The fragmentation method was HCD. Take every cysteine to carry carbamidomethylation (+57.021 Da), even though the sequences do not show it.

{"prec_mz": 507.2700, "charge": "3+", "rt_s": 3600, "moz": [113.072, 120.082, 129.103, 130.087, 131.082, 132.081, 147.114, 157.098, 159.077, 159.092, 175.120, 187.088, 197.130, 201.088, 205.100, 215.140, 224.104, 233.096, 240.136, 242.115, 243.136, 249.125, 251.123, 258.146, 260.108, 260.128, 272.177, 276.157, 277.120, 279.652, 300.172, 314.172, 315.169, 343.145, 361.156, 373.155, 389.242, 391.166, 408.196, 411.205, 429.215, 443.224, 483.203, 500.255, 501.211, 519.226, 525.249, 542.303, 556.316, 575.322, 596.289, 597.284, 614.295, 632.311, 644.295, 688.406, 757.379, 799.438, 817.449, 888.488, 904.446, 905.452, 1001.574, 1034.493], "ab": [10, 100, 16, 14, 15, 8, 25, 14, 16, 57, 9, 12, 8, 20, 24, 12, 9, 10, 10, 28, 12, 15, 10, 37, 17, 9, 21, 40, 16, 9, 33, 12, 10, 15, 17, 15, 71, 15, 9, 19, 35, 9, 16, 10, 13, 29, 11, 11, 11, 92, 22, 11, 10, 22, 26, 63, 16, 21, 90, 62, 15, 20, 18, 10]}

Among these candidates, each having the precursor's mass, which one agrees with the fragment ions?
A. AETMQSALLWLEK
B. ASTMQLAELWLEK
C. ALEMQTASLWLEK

Candidate B: ASTMQLAELWLEK. Count the b and y ions that match: 6 for A, 13 for B and 6 for C.

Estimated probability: 0.99
Annotated peaks: 129.103 is y(1)-18 | 130.087 is y(1)-17 | 131.082 is a(2) | 147.114 is y(1) | 159.077 is b(2) | 159.092 is imm. W | 201.088 is internal-AE | 205.100 is internal-TM-28 | 215.140 is internal-EL-28 | 233.096 is internal-TM | 242.115 is b(3)-18 | 243.136 is internal-EL | 258.146 is y(2)-18 | 260.108 is internal-MQ | 260.128 is b(3) | 272.177 is internal-LW-28 | 276.157 is y(2) | 279.652 is y(4)-17^2 | 300.172 is internal-LW | 314.172 is internal-LAE | 343.145 is internal-TMQ-18 | 361.156 is internal-TMQ | 373.155 is b(4)-18 | 389.242 is y(3) | 391.166 is b(4) | 411.205 is internal-ELW-18 | 429.215 is internal-ELW | 500.255 is internal-AELW | 501.211 is b(5)-18 | 519.226 is b(5) | 542.303 is internal-ELWL | 556.316 is y(9)-18^2 | 575.322 is y(4) | 614.295 is b(6)-18 | 632.311 is b(6) | 688.406 is y(5) | 799.438 is y(6)-18 | 817.449 is y(6) | 888.488 is y(7) | 1001.574 is y(8)